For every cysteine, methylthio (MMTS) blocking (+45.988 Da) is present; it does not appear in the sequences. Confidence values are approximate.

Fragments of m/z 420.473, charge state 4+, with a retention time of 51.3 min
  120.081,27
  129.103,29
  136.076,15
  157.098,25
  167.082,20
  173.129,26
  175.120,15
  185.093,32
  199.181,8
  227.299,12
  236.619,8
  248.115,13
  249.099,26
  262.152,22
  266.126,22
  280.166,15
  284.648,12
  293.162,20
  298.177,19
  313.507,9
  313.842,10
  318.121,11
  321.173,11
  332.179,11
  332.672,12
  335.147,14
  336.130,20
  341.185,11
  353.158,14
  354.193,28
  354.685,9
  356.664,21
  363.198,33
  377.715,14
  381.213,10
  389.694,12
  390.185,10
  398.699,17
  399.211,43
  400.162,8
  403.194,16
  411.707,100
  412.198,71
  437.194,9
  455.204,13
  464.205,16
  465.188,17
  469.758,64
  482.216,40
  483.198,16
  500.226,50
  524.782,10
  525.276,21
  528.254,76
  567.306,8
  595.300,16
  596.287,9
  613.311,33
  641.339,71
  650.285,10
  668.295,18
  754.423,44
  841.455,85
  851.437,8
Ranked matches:
1. QHSFIQPSLIEHSR (0.99)
Molecular formula: C74H115N23O22
Monoisotopic mass: 1677.8587 Da
Intensity explained: 61%
Bond coverage: 12 of 13
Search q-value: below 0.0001
From protein: Inositol-tetrakisphosphate 1-kinase 1 (ITPK1, Q9SBA5)
Residues: 20-33
Species: Arabidopsis thaliana
Neutral mass: 1677.863 Da
Order taken from the database: Q1-H2
Fragment annotation: 175.120 -> y_1, 262.152 -> y_2, 399.211 -> y_3, 528.254 -> y_4, 641.339 -> y_5, 321.173 -> y_5²⁺, 754.423 -> y_6, 377.715 -> y_6²⁺, 841.455 -> y_7, 469.758 -> y_8²⁺, 313.507 -> y_8³⁺, 354.193 -> y_12⁴⁺, 266.126 -> b_2, 353.158 -> b_3, 500.226 -> b_4, 613.311 -> b_5, 524.782 -> y_9-H2O²⁺, 525.276 -> y_9-NH3²⁺, 248.115 -> b_2-H2O, 249.099 -> b_2-NH3, 335.147 -> b_3-H2O, 336.130 -> b_3-NH3, 482.216 -> b_4-H2O, 483.198 -> b_4-NH3, 595.300 -> b_5-H2O, 596.287 -> b_5-NH3, 567.306 -> b_10-H2O²⁺, 157.098 -> internal PS-CO, 167.082 -> internal PS-H2O, 185.093 -> internal PS, 280.166 -> internal PSL-H2O, 298.177 -> internal PSL, 120.081 -> imm. F

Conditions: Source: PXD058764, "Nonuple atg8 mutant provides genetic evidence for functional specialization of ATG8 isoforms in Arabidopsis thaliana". Sample source (organism): Arabidopsis thaliana. Conditions of this sample: strain: Col-0; material: seedlings, 7-day-old; extract: streptavidin pull-down of biotinylated proteins, on-bead trypsin digest. The sample was digested using trypsin. Acquisition: HCD on Orbitrap Exploris 480.